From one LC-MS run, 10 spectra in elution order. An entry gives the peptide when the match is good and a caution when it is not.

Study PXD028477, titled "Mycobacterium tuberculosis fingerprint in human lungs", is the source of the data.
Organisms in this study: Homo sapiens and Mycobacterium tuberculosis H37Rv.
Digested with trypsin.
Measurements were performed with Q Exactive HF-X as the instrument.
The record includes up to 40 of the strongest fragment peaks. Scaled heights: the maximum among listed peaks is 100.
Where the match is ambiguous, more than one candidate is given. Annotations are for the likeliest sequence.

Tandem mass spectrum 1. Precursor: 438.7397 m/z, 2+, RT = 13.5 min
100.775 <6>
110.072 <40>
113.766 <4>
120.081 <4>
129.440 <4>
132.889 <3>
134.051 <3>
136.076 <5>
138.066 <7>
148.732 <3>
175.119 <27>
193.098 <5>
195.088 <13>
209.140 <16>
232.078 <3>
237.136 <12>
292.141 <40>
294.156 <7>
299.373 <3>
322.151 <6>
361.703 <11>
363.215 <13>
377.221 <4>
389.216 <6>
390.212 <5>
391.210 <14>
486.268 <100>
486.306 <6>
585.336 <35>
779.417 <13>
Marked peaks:
y1 175.12
y3 389.22
y4 486.27
y5 585.34
y6^2 361.70
y7 779.42
y7^2 390.21
b3 292.14
b4 391.21
a4 363.22
internal GH 195.09
internal HV-CO 209.14
internal HV 237.14
internal GHV 294.16
immonium H 110.07
Peptide call: PGHVPVDR
Confidence: 0.99

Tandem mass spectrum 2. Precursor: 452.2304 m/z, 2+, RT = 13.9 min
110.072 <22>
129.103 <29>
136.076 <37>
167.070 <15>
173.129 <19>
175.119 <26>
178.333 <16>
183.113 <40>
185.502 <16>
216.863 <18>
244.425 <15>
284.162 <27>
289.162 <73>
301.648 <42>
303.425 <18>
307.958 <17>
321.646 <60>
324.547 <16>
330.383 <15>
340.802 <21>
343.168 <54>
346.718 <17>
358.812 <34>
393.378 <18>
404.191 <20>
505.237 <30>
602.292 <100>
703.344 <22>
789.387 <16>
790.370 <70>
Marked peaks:
y1 175.12
y2 289.16
y3 404.19
y4 505.24
y5 602.29
y5^2 301.65
y6 703.34
y7 790.37
y6-H2O^2 343.17
b2-H2O 183.11
b3-H2O 284.16
a2 173.13
Peptide call: ISTPTDNR
Confidence: 0.99

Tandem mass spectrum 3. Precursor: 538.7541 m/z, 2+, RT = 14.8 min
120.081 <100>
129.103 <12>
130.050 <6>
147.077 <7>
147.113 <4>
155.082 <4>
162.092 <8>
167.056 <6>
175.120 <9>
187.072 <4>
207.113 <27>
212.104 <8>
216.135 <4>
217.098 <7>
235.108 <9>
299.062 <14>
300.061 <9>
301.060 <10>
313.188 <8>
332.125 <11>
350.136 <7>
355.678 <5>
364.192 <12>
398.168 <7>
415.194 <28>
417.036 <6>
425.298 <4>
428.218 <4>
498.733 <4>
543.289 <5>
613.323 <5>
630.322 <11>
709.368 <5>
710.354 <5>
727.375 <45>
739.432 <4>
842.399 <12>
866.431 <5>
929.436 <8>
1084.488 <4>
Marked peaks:
y1 147.08
y4 415.19
y5 543.29
y6 630.32
y7 727.38
y7^2 364.19
y8 842.40
y9 929.44
b2 235.11
b3 350.14
y1-NH3 130.05
y2-NH3 187.07
y4-NH3 398.17
y7-H2O 709.37
y7-NH3 710.35
y7-NH3^2 355.68
b2-H2O 217.10
b3-H2O 332.13
a2 207.11
internal PN 212.10
internal SK 216.14
internal PSK 313.19
internal DPSK 428.22
immonium F 120.08
Peptide call: FSDPSKPNGQ
Confidence: 0.99

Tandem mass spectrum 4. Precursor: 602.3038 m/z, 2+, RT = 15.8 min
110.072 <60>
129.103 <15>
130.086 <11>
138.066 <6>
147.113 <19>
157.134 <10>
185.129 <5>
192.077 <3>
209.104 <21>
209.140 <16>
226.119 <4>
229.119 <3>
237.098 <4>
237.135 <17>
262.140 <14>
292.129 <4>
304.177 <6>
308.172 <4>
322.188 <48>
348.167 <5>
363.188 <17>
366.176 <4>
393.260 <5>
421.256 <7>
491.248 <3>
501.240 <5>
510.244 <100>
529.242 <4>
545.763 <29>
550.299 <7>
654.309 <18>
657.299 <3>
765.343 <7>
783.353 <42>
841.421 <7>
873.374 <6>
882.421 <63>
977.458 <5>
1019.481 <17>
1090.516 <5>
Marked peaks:
y1 147.11
y2 262.14
y3 363.19
y4 491.25
y5 654.31
y6 783.35
y7 882.42
y8 1019.48
y8^2 510.24
y9 1090.52
y9^2 545.76
b2 185.13
b3 322.19
b4 421.26
b5 550.30
b7 841.42
y1-H2O 129.10
y1-NH3 130.09
y6-H2O 765.34
y8-H2O^2 501.24
b3-H2O 304.18
a2 157.13
a4 393.26
internal AH 209.10
internal HV-CO 209.14
internal VE 229.12
internal HV 237.14
internal YQ 292.13
internal AHV 308.17
internal HVE-H2O 348.17
internal HVE 366.18
internal HVEY 529.24
immonium H 110.07
Peptide call: IAHVEYQTDK
Confidence: 0.99

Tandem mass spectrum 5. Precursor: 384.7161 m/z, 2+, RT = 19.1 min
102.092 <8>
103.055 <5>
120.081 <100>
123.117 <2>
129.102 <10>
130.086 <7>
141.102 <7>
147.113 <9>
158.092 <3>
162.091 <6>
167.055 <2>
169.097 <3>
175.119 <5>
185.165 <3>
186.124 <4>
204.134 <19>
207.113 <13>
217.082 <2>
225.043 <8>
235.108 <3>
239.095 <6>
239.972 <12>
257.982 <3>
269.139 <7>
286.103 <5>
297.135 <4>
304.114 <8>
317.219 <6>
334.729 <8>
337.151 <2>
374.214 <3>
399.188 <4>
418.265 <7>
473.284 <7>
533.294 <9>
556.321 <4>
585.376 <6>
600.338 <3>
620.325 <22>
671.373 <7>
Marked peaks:
y1 147.11
y3 317.22
y6 600.34
y7 671.37
b2 169.10
y1-H2O 129.10
y1-NH3 130.09
b4-H2O 337.15
a2 141.10
Peptide call: PAEGPAVK
Confidence: 0.65

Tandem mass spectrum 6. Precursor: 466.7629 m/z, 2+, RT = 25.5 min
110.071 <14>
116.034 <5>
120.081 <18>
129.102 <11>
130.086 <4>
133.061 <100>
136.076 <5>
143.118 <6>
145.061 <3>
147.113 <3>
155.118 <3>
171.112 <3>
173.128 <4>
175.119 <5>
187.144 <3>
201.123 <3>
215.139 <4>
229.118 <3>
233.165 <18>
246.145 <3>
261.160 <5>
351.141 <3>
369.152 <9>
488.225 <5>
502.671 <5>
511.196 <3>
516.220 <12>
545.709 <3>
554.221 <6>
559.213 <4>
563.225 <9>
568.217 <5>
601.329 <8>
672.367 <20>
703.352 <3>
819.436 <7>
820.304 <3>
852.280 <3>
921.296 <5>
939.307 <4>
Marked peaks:
y1 147.11
y7 601.33
y8 672.37
y9 819.44
b2 261.16
y1-H2O 129.10
y1-NH3 130.09
a2 233.17
immonium F 120.08
Peptide call: IFAGPSGVGK
Confidence: 0.85

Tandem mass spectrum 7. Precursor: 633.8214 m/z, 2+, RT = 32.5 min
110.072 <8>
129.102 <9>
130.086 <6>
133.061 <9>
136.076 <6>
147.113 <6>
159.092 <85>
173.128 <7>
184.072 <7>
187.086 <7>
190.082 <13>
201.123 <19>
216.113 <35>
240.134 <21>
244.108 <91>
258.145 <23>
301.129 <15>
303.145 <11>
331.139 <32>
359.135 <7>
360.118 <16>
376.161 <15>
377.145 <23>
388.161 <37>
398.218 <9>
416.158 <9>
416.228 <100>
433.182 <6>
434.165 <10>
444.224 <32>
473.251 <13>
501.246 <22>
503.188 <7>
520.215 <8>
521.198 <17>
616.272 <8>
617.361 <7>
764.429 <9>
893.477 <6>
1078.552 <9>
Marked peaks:
y1 147.11
y7 617.36
y8 764.43
y9 893.48
y12 1078.55
y1-H2O 129.10
y1-NH3 130.09
Peptide call: STGGAEFGSGLGVK
Confidence: 0.90

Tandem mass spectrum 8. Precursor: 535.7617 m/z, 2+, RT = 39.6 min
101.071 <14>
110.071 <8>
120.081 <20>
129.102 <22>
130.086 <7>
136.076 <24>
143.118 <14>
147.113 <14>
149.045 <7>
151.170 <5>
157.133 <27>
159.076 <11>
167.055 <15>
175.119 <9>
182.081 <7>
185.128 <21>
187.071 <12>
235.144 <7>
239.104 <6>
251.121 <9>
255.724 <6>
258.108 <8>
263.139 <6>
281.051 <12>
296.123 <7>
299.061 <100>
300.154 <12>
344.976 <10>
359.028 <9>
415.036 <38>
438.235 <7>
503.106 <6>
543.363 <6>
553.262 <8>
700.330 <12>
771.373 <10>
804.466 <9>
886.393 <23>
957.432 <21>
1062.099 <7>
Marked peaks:
y1 147.11
y5 553.26
y6 700.33
y7 771.37
y8 886.39
y9 957.43
b2 185.13
b3 300.15
y1-H2O 129.10
y1-NH3 130.09
a2 157.13
internal ADA 258.11
immonium F 120.08
Peptide call: IADAFGSFDK
Confidence: 0.99

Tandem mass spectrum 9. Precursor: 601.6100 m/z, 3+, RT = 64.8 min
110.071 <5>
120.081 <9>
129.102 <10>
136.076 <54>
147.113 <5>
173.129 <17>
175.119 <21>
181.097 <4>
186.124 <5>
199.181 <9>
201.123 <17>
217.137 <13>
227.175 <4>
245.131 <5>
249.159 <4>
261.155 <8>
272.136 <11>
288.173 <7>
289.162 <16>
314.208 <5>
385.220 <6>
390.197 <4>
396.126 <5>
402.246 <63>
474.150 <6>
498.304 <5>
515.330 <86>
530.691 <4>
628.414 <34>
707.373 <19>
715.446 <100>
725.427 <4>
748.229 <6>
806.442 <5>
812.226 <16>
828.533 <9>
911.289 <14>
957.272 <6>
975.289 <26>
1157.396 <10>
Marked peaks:
y1 175.12
y2 289.16
y3 402.25
y4 515.33
y5 628.41
y6 715.45
y7 828.53
b6 812.23
b7 975.29
y2-NH3 272.14
y3-NH3 385.22
y4-NH3 498.30
b2-CH4SO 181.10
b6-CH4SO 748.23
b7-CH4SO 911.29
b7-H2O 957.27
b9-H2O 1157.40
internal LS-CO 173.13
internal LI-CO 199.18
internal LS 201.12
internal LI 227.18
internal LSL 314.21
immonium Y 136.08
Peptide call: M[Oxidation]PC[Cysteinyl]TEDYLSLILNR
Confidence: 0.80

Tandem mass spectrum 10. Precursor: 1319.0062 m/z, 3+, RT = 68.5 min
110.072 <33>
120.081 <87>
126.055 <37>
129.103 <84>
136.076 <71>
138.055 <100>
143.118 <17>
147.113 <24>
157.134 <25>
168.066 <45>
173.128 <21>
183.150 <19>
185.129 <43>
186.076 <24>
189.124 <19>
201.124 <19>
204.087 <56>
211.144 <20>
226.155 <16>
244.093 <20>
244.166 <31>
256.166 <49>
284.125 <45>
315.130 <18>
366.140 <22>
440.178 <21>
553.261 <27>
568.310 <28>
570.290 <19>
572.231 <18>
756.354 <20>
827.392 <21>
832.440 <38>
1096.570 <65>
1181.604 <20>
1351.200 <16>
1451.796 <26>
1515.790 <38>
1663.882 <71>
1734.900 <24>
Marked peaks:
y1 147.11
y10 1096.57
y13 1451.80
y15 1663.88
y15^2 832.44
y16 1734.90
b2 185.13
b3 256.17
b6 570.29
b8 756.35
b9 827.39
y1-H2O 129.10
b6-NH3 553.26
a2 157.13
internal VT-CO 173.13
internal VT 201.12
internal KP 226.16
internal NE 244.09
internal APN[Deamidated] 284.13
internal ANE 315.13
internal PN[Deamidated]NLK 568.31
immonium F 120.08
immonium Y 136.08
Peptide call: AIAANEADAVTLDAGLVYDAYLAPN[Deamidated]NLKPVVAEFYGSK
Confidence: 0.80
Next best: AIAANEADAVTLDAGLVYDAYLAPNN[Deamidated]LKPVVAEFYGSK (prob. 0.10)